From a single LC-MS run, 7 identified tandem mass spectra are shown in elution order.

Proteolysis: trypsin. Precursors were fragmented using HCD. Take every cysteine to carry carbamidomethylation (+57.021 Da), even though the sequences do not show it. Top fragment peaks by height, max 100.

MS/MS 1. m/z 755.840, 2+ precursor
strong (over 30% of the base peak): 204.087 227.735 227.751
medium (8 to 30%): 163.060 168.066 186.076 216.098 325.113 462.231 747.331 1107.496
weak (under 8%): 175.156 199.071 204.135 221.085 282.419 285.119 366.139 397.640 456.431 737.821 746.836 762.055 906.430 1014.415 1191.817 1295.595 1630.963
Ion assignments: y2 at 204.135 | y6 at 462.231 | y11 at 906.430 | y14 at 1107.496 | y16 at 1295.595 | b2 at 216.098 | b2-NH3 at 199.071 | b3-H2O at 285.119 | prec-H2O^2+ at 746.836 | prec-NH3^2+ at 747.331
Candidates, best first: {"TNSTGGSSGNSVGGGSGK": "90%"}
PTMs: none
Theoretical neutral mass: 1509.6655 Da

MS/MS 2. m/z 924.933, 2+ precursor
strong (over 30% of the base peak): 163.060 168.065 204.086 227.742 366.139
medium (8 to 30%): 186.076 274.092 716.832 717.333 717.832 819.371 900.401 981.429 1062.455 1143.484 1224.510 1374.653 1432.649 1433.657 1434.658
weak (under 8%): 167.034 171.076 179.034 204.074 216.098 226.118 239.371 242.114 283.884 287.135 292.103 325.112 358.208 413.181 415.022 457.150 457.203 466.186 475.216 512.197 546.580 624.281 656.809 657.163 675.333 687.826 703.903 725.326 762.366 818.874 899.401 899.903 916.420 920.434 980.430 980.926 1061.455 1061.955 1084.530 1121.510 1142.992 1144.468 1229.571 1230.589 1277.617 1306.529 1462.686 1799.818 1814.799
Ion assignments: y6 at 675.333 | y7 at 762.366 | y9 at 920.434 | y11 at 1121.510 | y14 at 1374.653 | y14^2+ at 687.826 | b2 at 216.098 | b3 at 287.135 | b5 at 475.216 | b5-H2O at 457.203 | prec-NH3^2+ at 916.420
Candidates, best first: {"TNATSPGVNSSASPQSTDK": "90%"}
PTMs: none
Theoretical neutral mass: 1847.8497 Da

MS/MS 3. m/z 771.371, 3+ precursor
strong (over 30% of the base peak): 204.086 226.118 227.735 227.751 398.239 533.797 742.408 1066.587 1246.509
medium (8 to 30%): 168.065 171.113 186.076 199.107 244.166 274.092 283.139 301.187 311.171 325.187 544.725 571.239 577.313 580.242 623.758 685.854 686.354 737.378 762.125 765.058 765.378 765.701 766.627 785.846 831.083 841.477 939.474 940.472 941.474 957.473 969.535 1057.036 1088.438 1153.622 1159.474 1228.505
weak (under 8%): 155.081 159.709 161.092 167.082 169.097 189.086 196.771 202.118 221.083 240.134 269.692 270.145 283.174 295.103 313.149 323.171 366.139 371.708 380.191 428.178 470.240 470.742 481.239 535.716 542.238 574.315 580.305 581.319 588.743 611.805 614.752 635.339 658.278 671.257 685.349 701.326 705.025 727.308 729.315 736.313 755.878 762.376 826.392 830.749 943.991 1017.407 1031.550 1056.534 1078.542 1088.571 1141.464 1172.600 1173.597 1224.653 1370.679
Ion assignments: y2 at 244.166 | y6 at 574.315 | y8 at 742.408 | y8^2+ at 371.708 | y9 at 841.477 | y10 at 969.535 | y11 at 1066.587 | y11^2+ at 533.797 | y12 at 1153.622 | y12^2+ at 577.313 | y13 at 1224.653 | b2 at 189.086 | b7 at 658.278 | b8 at 729.315 | b10 at 1017.407 | b11 at 1088.438 | b11^2+ at 544.725 | b12 at 1159.474 | b12^2+ at 580.242 | b13 at 1246.509 | b13^2+ at 623.758 | b15^2+ at 736.313 | b16^2+ at 785.846 | b11-H2O^2+ at 535.716 | b12-H2O at 1141.464 | b12-H2O^2+ at 571.239 | b13-H2O at 1228.505 | b13-H2O^2+ at 614.752 | b15-H2O^2+ at 727.308 | a2 at 161.092 | int(PAA) at 240.134 | int(PAAA) at 311.171 | int(SPQ) at 313.149 | int(PQV) at 325.187
Candidates, best first: {"STSASSHACQAASPQVPAAASTPK": "99%"}
PTMs: only the fixed ones
Theoretical neutral mass: 2311.0863 Da

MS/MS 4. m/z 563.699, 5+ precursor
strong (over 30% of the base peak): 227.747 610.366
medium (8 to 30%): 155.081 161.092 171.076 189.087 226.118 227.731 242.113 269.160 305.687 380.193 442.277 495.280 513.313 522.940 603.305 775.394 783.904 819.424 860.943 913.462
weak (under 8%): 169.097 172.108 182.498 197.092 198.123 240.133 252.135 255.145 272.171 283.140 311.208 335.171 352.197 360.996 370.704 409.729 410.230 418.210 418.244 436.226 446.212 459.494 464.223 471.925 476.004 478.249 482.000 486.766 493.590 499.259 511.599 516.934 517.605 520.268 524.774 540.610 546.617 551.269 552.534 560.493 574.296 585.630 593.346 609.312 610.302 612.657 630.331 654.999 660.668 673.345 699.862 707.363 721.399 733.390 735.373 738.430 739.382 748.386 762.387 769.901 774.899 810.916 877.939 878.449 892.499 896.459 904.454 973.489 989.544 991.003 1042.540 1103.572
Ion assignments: y2 at 272.171 | y4 at 442.277 | y5 at 513.313 | y6 at 610.366 | y6^2+ at 305.687 | y7 at 738.430 | y8^2+ at 418.244 | y9 at 892.499 | y10 at 989.544 | y10^2+ at 495.280 | b2 at 189.087 | b15^2+ at 699.862 | b19^2+ at 877.939 | b19^3+ at 585.630 | b20^2+ at 913.462 | b20^3+ at 609.312 | b22^3+ at 660.668 | y2-NH3 at 255.145 | y7-NH3 at 721.399 | y8-NH3^2+ at 409.729 | y10-NH3^2+ at 486.766 | b2-H2O at 171.076 | b3-H2O at 242.113 | b20-H2O^2+ at 904.454 | a2 at 161.092 | int(PG) at 155.081 | int(AP) at 169.097 | int(PQ-CO) at 198.123 | int(PQ) at 226.118 | int(APA) at 240.133 | int(PGP) at 252.135 | int(QPG) at 283.140 | int(PQPG) at 380.193 | int(PAASH) at 464.223
Candidates, best first: {"STAPAASHPAGKPQPGPTTAPGPQPAGLPR": "90%"}
PTMs: none
Theoretical neutral mass: 2813.4573 Da

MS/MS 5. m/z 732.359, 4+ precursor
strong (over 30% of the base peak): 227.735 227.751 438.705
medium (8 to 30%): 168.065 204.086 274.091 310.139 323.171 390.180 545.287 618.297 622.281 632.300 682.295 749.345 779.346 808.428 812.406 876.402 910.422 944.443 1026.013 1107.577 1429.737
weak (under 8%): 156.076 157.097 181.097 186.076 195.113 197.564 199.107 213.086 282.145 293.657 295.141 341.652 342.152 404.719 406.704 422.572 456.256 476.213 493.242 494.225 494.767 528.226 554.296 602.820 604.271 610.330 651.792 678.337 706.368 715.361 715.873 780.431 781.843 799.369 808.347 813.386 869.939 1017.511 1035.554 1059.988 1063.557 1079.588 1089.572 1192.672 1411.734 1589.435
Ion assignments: y1 at 156.076 | y4 at 528.226 | y6 at 682.295 | y6^2+ at 341.652 | y7 at 779.346 | y7^2+ at 390.180 | y8 at 876.402 | y8^2+ at 438.705 | y14^2+ at 749.345 | y17^2+ at 910.422 | y20^2+ at 1059.988 | b4 at 456.256 | b6 at 610.330 | b8 at 808.428 | b8^2+ at 404.719 | b11 at 1107.577 | b11^2+ at 554.296 | b12^2+ at 602.820 | b14 at 1429.737 | b17^2+ at 869.939 | b20^2+ at 1026.013 | y6-CH4SO at 618.297 | y8-CH4SO at 812.406 | y8-CH4SO^2+ at 406.704 | y9-NH3^2+ at 494.225 | b10-H2O^2+ at 494.767 | b11-H2O at 1089.572 | b11-H2O^2+ at 545.287 | b14-H2O at 1411.734 | b14-H2O^2+ at 706.368 | b20-NH3^2+ at 1017.511 | a8 at 780.431 | a11 at 1079.588 | int(PT-H2O) at 181.097 | int(PP) at 195.113 | int(PT) at 199.107 | int(PD) at 213.086 | int(PPD) at 310.139 | int(PPQ) at 323.171 | int(PPDPSQ) at 622.281 | int(PPQPPD) at 632.300
Candidates, best first: {"RPTTPGPTPTTPPQPPDPSQPPPGPM(+15.99)QH": "90%"}
PTMs: oxidation on M26
Theoretical neutral mass: 2925.4079 Da

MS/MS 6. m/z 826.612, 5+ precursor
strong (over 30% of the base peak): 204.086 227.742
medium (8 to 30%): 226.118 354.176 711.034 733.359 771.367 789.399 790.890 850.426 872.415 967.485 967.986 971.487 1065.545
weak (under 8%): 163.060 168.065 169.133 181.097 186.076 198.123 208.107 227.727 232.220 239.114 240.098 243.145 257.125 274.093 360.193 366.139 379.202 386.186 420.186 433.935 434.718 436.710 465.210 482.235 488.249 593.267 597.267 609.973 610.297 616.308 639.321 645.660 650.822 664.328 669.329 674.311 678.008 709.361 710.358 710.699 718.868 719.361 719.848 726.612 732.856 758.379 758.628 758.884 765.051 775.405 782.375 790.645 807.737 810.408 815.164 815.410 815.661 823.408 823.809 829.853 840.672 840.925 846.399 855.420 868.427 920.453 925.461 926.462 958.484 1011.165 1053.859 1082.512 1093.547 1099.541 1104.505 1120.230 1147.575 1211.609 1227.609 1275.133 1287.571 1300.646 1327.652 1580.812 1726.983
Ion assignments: y6 at 674.311 | y7 at 771.367 | y7^2+ at 386.186 | y8 at 872.415 | y8^2+ at 436.710 | y9 at 971.487 | y10 at 1099.541 | y11 at 1227.609 | y14^2+ at 790.890 | b7 at 868.427 | b7^2+ at 434.718 | b9 at 1093.547 | b11 at 1327.652 | b11^2+ at 664.328 | b12^2+ at 732.856 | b13^2+ at 789.399 | b17^2+ at 967.485 | b19^2+ at 1065.545 | b19^3+ at 710.699 | b20^3+ at 765.051 | b21^3+ at 807.737 | b22^2+ at 1275.133 | b22^3+ at 850.426 | b24^3+ at 925.461 | b29^3+ at 1120.230 | y10-NH3 at 1082.512 | y12-H2O^2+ at 669.329 | y13-H2O^2+ at 733.359 | y14-NH3^2+ at 782.375 | y15-NH3^2+ at 846.399 | b17-H2O^2+ at 958.484 | int(QQP) at 354.176 | int(PVY) at 360.193 | int(YQQ) at 420.186 | int(QQQP) at 482.235 | int(PVYQ) at 488.249 | int(PQQQQ) at 610.297 | int(PVYQQ) at 616.308 | int(PQQQQV) at 709.361 | b19^3+ iso1 at 711.034 | b17^2+ iso1 at 967.986
Candidates, best first: {"RPTEQQQPQPHHIPTSAPVYQQPQQQQVTPSYGGYK": "90%"}
PTMs: none
Theoretical neutral mass: 4128.0202 Da

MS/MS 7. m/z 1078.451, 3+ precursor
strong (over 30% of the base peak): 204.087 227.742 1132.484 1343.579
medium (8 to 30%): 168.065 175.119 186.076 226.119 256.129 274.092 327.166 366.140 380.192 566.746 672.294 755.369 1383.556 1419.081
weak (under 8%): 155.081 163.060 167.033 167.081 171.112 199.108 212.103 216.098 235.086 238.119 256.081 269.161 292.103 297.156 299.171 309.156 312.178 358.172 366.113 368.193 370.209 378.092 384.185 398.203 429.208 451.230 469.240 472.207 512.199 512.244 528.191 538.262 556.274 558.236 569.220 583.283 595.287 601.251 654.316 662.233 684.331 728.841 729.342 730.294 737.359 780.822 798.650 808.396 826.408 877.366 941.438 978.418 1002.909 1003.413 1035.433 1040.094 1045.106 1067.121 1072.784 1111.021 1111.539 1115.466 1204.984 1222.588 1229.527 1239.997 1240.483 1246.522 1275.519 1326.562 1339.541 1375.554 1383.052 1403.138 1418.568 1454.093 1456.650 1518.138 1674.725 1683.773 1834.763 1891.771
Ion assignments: y1 at 175.119 | y2 at 312.178 | y3 at 472.207 | y4 at 601.251 | y5 at 730.294 | y6 at 877.366 | y7 at 978.418 | y8 at 1035.433 | y9 at 1132.484 | y9^2+ at 566.746 | y10 at 1246.522 | y11 at 1343.579 | y11^2+ at 672.294 | y12 at 1456.650 | y12^2+ at 728.841 | y17^2+ at 1002.909 | y22^2+ at 1239.997 | y23^2+ at 1275.519 | y25^2+ at 1339.541 | y26^2+ at 1383.052 | y27^2+ at 1418.568 | y28^2+ at 1454.093 | y30^2+ at 1518.138 | b2 at 199.108 | b3 at 256.129 | b4 at 327.166 | b5 at 398.203 | b6 at 469.240 | b7 at 556.274 | b9 at 684.331 | b10 at 755.369 | b11 at 826.408 | b15 at 1229.527 | y9-NH3 at 1115.466 | y9-NH3^2+ at 558.236 | y11-NH3 at 1326.562 | b3-H2O at 238.119 | b4-H2O at 309.156 | b5-H2O at 380.192 | b6-H2O at 451.230 | b7-H2O at 538.262 | b8-H2O at 595.287 | b10-H2O at 737.359 | b11-H2O at 808.396 | a2 at 171.112 | a4 at 299.171 | a5 at 370.209 | prec-NH3^3+ at 1072.784 | int(PG) at 155.081 | int(PN) at 212.103 | int(ASG) at 216.098 | int(PGA) at 226.119 | int(PGAA) at 297.156 | int(PGAAA) at 368.193 | int(CGC) at 378.092 | y12^2+ iso1 at 729.342 | y17^2+ iso1 at 1003.413 | y26^2+ iso1 at 1383.556 | y27^2+ iso1 at 1419.081
Candidates, best first: {"TPGAAASGAAASSNDGNCGCLPNPGTFEECHR": "99%"}
PTMs: only the fixed ones
Theoretical neutral mass: 3232.3357 Da